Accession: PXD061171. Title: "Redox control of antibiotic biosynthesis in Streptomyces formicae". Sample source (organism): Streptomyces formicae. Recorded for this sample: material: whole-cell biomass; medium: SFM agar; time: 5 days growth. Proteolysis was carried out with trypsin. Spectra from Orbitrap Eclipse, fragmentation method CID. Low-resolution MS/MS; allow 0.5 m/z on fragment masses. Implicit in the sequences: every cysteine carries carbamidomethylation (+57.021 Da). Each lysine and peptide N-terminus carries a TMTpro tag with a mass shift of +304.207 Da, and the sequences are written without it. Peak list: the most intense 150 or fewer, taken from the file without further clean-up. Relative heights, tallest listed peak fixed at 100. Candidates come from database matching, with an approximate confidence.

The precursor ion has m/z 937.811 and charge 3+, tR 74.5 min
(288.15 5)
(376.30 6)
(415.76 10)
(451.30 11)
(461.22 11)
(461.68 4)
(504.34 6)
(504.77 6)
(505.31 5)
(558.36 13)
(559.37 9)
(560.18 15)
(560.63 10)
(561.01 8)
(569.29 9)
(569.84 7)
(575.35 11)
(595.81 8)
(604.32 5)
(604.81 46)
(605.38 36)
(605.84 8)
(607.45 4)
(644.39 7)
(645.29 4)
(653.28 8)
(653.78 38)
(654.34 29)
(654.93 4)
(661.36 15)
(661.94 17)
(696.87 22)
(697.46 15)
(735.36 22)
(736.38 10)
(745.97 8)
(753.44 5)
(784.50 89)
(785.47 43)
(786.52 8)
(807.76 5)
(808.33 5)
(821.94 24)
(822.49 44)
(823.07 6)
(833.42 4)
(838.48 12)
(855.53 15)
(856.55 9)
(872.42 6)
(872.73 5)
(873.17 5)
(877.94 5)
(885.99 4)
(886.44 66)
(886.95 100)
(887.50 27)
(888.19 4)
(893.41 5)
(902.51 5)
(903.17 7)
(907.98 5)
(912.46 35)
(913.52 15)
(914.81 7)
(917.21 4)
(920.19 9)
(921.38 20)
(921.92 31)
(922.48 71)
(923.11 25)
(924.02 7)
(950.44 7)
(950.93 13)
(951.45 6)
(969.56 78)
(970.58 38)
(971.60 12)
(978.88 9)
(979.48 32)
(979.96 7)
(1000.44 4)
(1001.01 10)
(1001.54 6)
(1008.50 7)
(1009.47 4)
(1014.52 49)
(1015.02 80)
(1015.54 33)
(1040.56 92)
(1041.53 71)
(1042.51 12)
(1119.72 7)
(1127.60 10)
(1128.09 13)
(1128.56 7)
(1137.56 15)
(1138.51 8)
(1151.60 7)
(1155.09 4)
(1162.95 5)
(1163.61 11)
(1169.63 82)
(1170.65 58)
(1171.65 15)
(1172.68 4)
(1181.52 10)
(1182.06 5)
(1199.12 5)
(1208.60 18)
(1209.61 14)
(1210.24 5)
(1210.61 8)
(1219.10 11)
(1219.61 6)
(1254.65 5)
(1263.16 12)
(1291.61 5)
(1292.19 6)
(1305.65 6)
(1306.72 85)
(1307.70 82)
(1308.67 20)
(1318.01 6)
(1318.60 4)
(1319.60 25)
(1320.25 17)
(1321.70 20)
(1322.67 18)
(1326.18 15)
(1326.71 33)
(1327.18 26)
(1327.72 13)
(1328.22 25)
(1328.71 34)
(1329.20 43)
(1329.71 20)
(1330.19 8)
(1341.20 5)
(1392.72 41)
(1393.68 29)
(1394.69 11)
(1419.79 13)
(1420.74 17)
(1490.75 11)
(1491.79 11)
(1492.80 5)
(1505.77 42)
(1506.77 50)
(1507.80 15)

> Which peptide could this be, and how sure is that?
AQACWSEALAIHEAGGAPEAAQLR (confidence 0.99)

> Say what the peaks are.
288.15 -> y2, 558.36 -> y5, 784.50 -> y7, 855.53 -> y8, 912.46 -> y9, 969.56 -> y10, 1040.56 -> y11, 1169.63 -> y12, 1306.72 -> y13, 653.78 -> y13++, 1419.79 -> y14, 1490.75 -> y15, 745.97 -> y15++, 902.51 -> y18++, 376.30 -> b1, 504.34 -> b2, 575.35 -> b3, 735.36 -> b4, 1008.50 -> b6, 1137.56 -> b7, 1208.60 -> b8, 1321.70 -> b9, 1392.72 -> b10, 1505.77 -> b11, 821.94 -> b12++, 886.44 -> b13++, 921.92 -> b14++, 979.48 -> b16++, 1014.52 -> b17++, 1127.60 -> b19++, 1151.60 -> y12-H2O, 736.38 -> b4 isotope, 785.47 -> y7 isotope, 856.55 -> y8 isotope, 913.52 -> y9 isotope, 970.58 -> y10 isotope, 1009.47 -> b6 isotope, 1041.53 -> y11 isotope, 1138.51 -> b7 isotope, 1170.65 -> y12 isotope, 1209.61 -> b8 isotope, 1307.70 -> y13 isotope, 1322.67 -> b9 isotope, 1393.68 -> b10 isotope, 1491.79 -> y15 isotope

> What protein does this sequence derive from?
OmpR/PhoB-type domain-containing protein (KY5_3514, A0A291QA76), residues 960 to 983.

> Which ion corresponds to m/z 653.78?
Identity of m/z 653.78: y13++ - the last 13 residues (HEAGGAPEAAQLR), charge 2+.

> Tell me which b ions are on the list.
b1, b2, b3, b4, b6, b7, b8, b9, b10, b11, b12, b13, b14, b16, b17 and b19.